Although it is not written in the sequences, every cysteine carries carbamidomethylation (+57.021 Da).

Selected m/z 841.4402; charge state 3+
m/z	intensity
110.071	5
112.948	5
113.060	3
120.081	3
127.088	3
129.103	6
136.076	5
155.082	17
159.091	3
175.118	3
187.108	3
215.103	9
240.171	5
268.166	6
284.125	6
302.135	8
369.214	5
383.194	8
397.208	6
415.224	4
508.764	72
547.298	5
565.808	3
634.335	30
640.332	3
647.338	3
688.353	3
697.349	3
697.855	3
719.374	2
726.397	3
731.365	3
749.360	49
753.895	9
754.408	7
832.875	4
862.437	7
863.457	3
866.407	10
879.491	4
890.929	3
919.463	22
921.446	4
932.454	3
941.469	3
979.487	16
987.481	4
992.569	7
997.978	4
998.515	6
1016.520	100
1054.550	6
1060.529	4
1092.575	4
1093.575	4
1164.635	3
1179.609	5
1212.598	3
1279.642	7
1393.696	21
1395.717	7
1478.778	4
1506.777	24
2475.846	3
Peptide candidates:
* VDSILLTHIGDDNLPGIN(+0.98)SMLQR (99%)
Mods: deamidation on N18; Elemental formula: C108H180N30O37S; Error: +5.6 ppm; Neutral mass: 2521.299 Da; Order taken from the database: V1-D2, G10-D11, M20-Q22
Identified fragments: imm H at 110.071; int PG-CO at 127.088; int PG at 155.082; y(1) at 175.118; a(2) at 187.108; b(2) at 215.103; int LPG at 268.166; b(3)-H2O at 284.125; b(3) at 302.135; int PGIN(+0.98) at 383.194; b(4)-H2O at 397.208; b(4) at 415.224; y(9) 2+ at 508.764; y(4) at 547.298; y(5) at 634.335; b(12) 2+ at 640.332; b(13)-H2O 2+ at 688.353; b(13) 2+ at 697.349; b(13) 2+ M+1 at 697.855; y(6)-H2O at 731.365; y(6) at 749.360; b(14) 2+ at 753.895; y(7) at 862.437; b(8) at 879.491; y(16) 2+ at 890.929; y(8) at 919.463; y(17)-H2O 2+ at 932.454; y(17) 2+ at 941.469; b(19)-H2O 2+ at 979.487; b(9) at 992.569; y(9)-H2O at 998.515; y(9) at 1016.520; y(19) 2+ at 1054.550; b(11) at 1164.635; b(12) at 1279.642; b(13) at 1393.696; a(14) at 1478.778; b(14) at 1506.777

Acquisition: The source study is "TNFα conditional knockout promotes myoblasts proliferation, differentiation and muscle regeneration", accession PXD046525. Sampled organism(s): Mus musculus. Recorded for this sample: material: primary myoblasts; genotype: floxed control (Tnf flox); time: 2 days differentiation; extract: cytoplasmic protein fraction. Digestion: trypsin. Acquisition details: instrument Orbitrap Exploris 480, fragmentation HCD.